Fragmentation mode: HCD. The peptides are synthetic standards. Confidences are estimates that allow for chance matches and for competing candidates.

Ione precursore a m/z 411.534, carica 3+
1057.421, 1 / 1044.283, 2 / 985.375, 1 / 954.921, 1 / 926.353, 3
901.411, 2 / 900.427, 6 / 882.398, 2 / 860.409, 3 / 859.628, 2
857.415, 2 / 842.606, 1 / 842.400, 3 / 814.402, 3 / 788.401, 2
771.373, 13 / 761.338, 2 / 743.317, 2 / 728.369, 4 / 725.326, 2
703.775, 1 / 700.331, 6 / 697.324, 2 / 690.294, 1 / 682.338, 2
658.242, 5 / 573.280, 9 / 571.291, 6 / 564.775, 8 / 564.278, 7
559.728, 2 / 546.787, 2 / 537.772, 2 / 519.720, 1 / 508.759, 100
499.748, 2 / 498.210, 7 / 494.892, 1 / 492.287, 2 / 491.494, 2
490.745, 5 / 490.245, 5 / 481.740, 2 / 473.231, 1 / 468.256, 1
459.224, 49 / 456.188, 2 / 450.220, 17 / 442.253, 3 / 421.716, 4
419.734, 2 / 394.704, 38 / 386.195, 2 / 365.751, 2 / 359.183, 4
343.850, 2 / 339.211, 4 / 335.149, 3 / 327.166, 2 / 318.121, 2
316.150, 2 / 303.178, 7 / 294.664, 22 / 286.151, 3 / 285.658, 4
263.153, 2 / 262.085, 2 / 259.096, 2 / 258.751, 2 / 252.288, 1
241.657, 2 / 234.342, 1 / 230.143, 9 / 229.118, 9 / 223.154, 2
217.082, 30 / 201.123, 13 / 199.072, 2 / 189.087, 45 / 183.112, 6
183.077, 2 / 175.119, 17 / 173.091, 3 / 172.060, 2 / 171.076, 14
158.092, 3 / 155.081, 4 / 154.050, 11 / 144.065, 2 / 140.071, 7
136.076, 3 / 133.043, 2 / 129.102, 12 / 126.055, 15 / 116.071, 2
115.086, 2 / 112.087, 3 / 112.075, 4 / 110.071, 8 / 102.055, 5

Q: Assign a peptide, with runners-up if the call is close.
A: SEVEAEERGAR
Est. probability: 99%

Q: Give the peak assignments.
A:
  508.759 y9²⁺
  459.224 y8²⁺
  189.087 a2
  394.704 y7²⁺
  217.082 b2
  294.664 y5²⁺
  450.220 y8-H2O²⁺
  175.119 y1
  201.123 internal-EV-CO
  771.373 y7-NH3
  230.143 y4²⁺
  573.280 y10²⁺
  229.118 internal-EV
  564.775 y10-H2O²⁺ 13C
  303.178 y3
  564.278 y10-H2O²⁺
  571.291 y5-NH3
  700.331 y6-NH3
  102.055 E immonium
  359.183 y6²⁺
  285.658 y5-H2O²⁺
  442.253 y4-NH3
  112.087 R-NH3 immonium
  158.092 y1-NH3
  286.151 y3-NH3
  788.401 y7
  316.150 b3
  199.072 b2-H2O

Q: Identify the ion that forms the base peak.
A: m/z 508.759 is assigned as y9²⁺, that is, the last 9 residues (VEAEERGAR), charge 2+.